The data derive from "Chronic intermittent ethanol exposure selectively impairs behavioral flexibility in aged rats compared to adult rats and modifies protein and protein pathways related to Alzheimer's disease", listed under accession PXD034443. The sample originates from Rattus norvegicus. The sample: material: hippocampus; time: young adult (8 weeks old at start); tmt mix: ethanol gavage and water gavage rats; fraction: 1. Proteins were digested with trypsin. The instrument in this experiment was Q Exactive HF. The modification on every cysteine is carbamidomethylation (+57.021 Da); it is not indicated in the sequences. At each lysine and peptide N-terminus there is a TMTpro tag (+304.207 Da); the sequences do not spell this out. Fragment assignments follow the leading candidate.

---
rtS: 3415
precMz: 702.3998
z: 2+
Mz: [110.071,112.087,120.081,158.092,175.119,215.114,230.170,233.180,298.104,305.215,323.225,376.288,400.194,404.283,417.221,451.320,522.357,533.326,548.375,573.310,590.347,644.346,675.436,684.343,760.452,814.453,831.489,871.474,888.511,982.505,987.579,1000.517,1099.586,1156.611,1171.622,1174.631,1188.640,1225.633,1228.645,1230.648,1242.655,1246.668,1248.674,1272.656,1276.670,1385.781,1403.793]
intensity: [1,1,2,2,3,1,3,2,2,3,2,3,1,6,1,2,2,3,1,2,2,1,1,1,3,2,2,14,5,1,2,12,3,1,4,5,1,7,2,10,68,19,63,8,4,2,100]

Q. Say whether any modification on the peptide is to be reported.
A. No, nothing to report.

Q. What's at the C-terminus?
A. It is arginine (R).

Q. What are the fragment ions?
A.
y1+ +R 175.119
y5+ 417.221
y7+ +GV 573.310
y8+ +A 644.346
y10+ +LG 814.453
y11+ +G 871.474
y12+ +E 1000.517
b1+ +V 404.283
b2+ +E 533.326
b3+ +G 590.347
b5+ +LG 760.452
b6+ +A 831.489
b7+ +G 888.511
b8+ +V 987.579
y1-NH3+ 158.092
y2-NH3+ 215.114
y5-NH3+ 400.194
y9-NH3+ 684.343
y12-H2O+ 982.505
a1+ 376.288
precursor+ 1403.793
Imm-R-NH3 112.087
intact tag 305.215

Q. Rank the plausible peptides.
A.
1) VEGLGAGVGGAGR (almost certain, 99%)